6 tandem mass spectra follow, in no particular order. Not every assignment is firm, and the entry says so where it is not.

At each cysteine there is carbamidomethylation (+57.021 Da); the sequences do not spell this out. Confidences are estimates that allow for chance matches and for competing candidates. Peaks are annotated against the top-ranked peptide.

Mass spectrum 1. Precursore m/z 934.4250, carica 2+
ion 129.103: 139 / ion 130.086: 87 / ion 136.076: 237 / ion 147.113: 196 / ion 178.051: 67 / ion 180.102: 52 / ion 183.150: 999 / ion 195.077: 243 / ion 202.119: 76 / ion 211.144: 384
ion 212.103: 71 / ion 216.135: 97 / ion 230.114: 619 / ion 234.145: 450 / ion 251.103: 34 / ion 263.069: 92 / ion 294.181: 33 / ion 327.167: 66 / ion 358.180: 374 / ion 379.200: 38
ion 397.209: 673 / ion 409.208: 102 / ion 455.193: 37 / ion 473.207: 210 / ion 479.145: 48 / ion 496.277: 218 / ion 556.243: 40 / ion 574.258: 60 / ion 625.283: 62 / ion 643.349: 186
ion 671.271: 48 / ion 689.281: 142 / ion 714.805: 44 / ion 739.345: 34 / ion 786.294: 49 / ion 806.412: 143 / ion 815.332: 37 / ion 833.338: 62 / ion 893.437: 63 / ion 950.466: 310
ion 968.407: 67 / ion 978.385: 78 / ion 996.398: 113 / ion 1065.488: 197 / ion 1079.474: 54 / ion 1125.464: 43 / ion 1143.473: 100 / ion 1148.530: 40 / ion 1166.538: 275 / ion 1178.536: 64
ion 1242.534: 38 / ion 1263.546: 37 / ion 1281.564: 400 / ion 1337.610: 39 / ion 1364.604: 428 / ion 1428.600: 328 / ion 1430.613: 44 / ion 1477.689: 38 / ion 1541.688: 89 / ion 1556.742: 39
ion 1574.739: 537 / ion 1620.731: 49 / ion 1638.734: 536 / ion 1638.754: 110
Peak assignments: none made
Peptide candidates: not identified

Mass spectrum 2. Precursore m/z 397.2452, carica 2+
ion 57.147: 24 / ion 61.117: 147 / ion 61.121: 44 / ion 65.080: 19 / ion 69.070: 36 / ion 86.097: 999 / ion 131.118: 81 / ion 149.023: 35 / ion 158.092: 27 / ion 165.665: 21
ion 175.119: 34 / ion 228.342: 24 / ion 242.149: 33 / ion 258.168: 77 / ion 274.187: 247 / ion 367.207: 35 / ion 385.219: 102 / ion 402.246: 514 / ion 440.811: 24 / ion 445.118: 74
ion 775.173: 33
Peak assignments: none made
Peptide candidates: no peptide assigned

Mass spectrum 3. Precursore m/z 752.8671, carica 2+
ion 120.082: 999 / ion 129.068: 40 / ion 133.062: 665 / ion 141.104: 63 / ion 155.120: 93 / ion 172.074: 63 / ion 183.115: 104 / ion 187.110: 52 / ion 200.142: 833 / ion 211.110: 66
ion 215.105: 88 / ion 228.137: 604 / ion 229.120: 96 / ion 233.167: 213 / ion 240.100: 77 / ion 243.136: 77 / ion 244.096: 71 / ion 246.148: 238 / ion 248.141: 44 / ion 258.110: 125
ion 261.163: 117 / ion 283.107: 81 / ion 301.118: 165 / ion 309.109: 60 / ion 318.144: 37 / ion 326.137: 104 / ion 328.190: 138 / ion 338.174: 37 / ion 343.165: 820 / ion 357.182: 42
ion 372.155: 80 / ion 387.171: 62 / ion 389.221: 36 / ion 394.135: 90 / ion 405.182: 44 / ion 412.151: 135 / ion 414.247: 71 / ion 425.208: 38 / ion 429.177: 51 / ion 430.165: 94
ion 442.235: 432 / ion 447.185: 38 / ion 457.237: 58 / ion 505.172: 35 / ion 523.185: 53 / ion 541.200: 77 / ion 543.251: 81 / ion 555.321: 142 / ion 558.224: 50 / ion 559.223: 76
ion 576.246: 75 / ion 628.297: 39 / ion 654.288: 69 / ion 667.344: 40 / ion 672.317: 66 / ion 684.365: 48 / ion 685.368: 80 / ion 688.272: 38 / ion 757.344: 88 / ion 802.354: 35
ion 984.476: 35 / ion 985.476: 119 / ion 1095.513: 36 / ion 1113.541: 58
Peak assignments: none made
Peptide candidates: not identified

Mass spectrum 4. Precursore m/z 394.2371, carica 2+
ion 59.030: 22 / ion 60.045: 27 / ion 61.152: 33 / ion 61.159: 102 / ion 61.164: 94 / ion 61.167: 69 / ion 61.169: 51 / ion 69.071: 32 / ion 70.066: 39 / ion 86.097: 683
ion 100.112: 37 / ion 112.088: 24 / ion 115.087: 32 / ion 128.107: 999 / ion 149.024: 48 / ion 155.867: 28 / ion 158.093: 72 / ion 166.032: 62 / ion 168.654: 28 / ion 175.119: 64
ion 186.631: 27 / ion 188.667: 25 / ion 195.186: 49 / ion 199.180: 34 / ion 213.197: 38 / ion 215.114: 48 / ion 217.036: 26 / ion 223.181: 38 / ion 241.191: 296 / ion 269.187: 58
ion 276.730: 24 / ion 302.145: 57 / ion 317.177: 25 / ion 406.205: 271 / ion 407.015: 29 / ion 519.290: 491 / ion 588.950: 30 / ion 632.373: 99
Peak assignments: none made
Peptide candidates: no confident match

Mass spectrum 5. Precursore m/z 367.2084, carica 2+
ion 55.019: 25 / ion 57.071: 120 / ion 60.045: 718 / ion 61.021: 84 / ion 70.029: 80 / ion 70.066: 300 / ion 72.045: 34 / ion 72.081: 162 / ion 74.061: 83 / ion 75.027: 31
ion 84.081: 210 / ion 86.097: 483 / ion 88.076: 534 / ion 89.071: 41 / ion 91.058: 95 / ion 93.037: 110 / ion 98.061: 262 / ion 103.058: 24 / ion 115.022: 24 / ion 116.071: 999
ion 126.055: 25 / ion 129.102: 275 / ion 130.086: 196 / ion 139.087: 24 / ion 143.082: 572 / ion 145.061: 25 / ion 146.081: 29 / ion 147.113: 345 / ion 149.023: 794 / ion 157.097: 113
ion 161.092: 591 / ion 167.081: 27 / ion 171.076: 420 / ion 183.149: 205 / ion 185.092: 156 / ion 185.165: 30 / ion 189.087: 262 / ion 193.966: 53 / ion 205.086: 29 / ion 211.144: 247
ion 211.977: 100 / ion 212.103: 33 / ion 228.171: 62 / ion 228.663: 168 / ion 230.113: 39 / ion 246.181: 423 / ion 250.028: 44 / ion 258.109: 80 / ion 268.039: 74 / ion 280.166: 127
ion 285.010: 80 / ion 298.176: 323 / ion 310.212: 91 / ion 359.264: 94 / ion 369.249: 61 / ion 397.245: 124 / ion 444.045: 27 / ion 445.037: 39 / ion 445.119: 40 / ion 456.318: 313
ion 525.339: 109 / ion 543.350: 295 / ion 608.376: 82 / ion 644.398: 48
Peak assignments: none made
Peptide candidates: no confident match

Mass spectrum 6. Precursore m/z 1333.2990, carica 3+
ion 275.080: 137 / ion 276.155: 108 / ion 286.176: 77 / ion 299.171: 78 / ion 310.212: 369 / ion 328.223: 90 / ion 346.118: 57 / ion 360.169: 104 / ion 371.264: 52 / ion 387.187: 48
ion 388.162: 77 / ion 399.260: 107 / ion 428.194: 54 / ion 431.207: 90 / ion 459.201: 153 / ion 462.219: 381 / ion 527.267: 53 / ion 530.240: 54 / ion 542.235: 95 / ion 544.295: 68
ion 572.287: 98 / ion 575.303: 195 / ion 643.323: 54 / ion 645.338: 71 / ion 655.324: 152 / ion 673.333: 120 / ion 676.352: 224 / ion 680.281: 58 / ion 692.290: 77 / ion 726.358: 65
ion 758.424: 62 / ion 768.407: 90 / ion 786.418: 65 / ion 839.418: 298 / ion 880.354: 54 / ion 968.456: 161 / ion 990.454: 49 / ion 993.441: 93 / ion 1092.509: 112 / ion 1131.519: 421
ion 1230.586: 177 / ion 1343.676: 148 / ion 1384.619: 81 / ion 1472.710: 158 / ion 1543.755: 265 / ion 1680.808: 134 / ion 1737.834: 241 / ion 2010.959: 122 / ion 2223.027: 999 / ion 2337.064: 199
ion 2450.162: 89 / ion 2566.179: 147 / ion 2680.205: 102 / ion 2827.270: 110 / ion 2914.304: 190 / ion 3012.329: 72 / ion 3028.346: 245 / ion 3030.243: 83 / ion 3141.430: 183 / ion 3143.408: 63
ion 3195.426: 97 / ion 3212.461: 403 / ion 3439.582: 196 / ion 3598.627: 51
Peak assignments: y2 276.155, y4 462.219, y5 575.303, y6 676.352, y7 839.418, y8 968.456, y9 1131.519, y10 1230.586, y11 1343.676, y12 1472.710, y13 1543.755, y14 1680.808, y15 1737.834, y17 2010.959, y19 2223.027, y20 2337.064, y21 2450.162, y23 2680.205, y24 2827.270, y25 2914.304, y26 3028.346, y27 3141.430, y28 3212.461, y31 3439.582, b3 328.223, b4 399.260, b7 673.333, b8 786.418, y3-H2O 387.187, y28-NH3 3195.426, b3-H2O 310.212, b7-H2O 655.324, b8-H2O 768.407, a4 371.264, a7 645.338, a8 758.424, internal-CGG 275.080, internal-TLA 286.176, internal-ALN 299.171, internal-ACGG 346.118, internal-CGGI 388.162, internal-PDCLGH 680.281
Peptide candidates:
1) LTLACGGIALNSFDDLNPDCLGHAELVYEYTLGEEK | 0.99
PTMs: only the fixed ones
Explained intensity: 81%
Protein match: T-complex protein 1 subunit zeta (Cct6a, Q52KG9)
Residues: 324-359
Stretches of unproven order: L1-L3, P18-D19, C20-L21, G33-E34, E35-K36

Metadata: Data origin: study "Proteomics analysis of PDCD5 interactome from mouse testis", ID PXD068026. The sample was obtained from Mus musculus. Digestion was done with trypsin. Instrument used: Q Exactive Plus. These are deconvoluted peaks, so an ion of higher charge, the precursor included, can appear at its 1+ m/z.